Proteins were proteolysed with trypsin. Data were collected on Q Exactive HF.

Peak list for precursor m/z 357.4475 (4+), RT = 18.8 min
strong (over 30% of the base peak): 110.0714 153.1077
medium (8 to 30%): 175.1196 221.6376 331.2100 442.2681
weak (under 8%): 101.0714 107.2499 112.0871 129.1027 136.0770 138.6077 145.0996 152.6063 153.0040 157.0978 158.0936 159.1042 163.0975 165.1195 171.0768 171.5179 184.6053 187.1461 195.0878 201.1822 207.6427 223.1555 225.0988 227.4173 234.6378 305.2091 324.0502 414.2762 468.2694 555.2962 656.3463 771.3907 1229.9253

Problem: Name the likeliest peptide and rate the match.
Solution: [iTRAQ8plex]-HLTDTSHGVR, 99%

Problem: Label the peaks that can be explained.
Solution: y1 at 175.1196, y3 at 331.2100, y4 at 468.2694, y4^2+ at 234.6378, y5 at 555.2962, y6 at 656.3463, b1 at 442.2681, b1^2+ at 221.6376, y1-NH3 at 158.0936, a1 at 414.2762, internal GV-CO at 129.1027, internal GV at 157.0978, internal HG at 195.0878, internal SH at 225.0988, imm H at 110.0714, imm R-NH3 at 112.0871

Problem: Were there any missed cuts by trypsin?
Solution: Missed cleavages: none.

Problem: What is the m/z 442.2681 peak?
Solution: m/z: 442.2681 | Ion: b1 | Description: the first residue (H), charge 1+